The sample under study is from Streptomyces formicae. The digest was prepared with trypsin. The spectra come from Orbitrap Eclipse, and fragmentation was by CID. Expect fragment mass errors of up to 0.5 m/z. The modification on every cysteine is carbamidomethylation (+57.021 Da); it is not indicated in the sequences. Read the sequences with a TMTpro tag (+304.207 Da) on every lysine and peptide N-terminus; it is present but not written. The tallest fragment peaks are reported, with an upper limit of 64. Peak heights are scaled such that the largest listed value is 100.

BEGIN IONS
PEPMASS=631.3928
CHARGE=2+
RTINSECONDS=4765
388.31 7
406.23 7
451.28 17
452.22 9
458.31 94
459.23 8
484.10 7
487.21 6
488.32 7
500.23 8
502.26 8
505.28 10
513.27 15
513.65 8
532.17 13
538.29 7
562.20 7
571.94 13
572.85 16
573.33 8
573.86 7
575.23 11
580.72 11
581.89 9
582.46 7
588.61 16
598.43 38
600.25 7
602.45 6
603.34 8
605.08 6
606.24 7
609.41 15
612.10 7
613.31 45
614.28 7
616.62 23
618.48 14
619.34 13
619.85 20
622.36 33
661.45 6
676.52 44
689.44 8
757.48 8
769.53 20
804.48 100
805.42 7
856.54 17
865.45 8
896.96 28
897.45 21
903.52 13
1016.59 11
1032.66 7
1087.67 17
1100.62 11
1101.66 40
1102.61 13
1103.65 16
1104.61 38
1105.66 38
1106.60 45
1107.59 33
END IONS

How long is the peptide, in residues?
Number of residues: 9.

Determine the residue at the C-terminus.
The residue is arginine (R).

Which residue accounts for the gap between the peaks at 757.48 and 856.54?
The spacing comes out at 99.06. That corresponds to valine (V), residue mass 99.07.

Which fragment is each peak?
406.23 [b(1)+], 458.31 [y(4)+], 459.23 [y(4)+ iso1], 487.21 [b(2)-H2O+], 488.32 [b(2)-NH3+], 505.28 [b(2)+], 573.33 [y(5)+], 618.48 [b(3)+], 622.36 [p-H2O++], 661.45 [a(4)+], 689.44 [b(4)+], 757.48 [y(7)+], 804.48 [b(5)+], 805.42 [b(5)+ iso1], 856.54 [y(8)+], 903.52 [b(6)+], 1016.59 [b(7)+], 1087.67 [b(8)+]

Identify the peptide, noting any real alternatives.
TVIADVLAR (prob. 99%)

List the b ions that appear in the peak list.
b1, b2, b3, b4, b5, b6, b7 and b8.